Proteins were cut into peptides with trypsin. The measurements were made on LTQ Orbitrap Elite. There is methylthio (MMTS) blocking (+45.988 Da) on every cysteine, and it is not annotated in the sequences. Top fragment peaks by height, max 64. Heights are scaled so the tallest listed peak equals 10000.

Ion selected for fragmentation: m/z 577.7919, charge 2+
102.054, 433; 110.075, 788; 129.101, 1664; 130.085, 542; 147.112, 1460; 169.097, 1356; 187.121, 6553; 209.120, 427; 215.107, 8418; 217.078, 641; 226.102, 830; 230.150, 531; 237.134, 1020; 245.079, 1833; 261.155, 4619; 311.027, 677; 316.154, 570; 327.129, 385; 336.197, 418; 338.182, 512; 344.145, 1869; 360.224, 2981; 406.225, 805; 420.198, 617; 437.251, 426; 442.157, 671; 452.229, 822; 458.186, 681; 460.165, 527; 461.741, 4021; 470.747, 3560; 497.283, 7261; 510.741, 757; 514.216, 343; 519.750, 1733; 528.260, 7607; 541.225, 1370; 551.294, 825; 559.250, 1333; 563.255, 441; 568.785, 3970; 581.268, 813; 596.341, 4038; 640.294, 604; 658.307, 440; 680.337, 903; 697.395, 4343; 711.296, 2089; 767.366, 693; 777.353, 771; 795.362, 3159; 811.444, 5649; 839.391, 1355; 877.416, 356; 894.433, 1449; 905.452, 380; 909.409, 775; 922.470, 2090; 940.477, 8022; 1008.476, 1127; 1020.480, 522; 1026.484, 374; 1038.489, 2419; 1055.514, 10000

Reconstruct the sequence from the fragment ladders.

Neutral mass 1153.569 Da (precursor m/z 577.7919, 2+).

y series read C-terminus first; origin at water plus a proton (19.018):
y1 147.112: +128.094 = K
y2 261.155: +114.043 = N
y3 360.224: +99.069 = V
y4 497.283: +137.059 = H
y6 697.395: +200.112 = a gap that could be L/I + S, or T + V
y7 811.444: +114.049 = N
y8 940.477: +129.033 = E
y9 1055.514: +115.037 = D
MH+ - last y ion: 99.06 = V

With a proton (1.007) as the starting point, the b ladder from the N-terminus reads:
b ion 344.145: +343.138 = an unread stretch
b ion 458.186: +114.041 = N
b ion 658.307: +200.121 = a gap that could be L/I + S, or T + V
b ion 795.362: +137.055 = H
b ion 894.433: +99.071 = V
b ion 1008.476: +114.043 = N
Last b ion to whole peptide (MH+, less water): 128.09 = K

Result: VDEN[200.121]HVNK, incomplete where a mass is shown.

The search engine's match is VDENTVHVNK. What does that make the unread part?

TV weighs 200.116, for the gap of 200.121.
Its calculated mass is 1153.573 Da, and the precursor gives 1153.569.

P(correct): 0.99
Assigned peaks: 147.112 (y1), 261.155 (y2), 360.224 (y3), 497.283 (y4), 697.395 (y6), 811.444 (y7), 406.225 (y7(2+)), 940.477 (y8), 470.747 (y8(2+)), 1055.514 (y9), 528.260 (y9(2+)), 344.145 (b3), 458.186 (b4), 658.307 (b6), 795.362 (b7), 894.433 (b8), 1008.476 (b9), 129.101 (y1-H2O), 130.085 (y1-NH3), 922.470 (y8-H2O), 461.741 (y8-H2O(2+)), 1038.489 (y9-NH3), 519.750 (y9-NH3(2+)), 541.225 (b5-H2O), 640.294 (b6-H2O), 777.353 (b7-H2O), 877.416 (b8-NH3), 316.154 (a3), 767.366 (a7), 568.785 (precursor-H2O(2+)), 237.134 (int. VH), 245.079 (int. DE), 338.182 (int. TVH), 437.251 (int. TVHV), 460.165 (int. DENT), 102.054 (immonium E)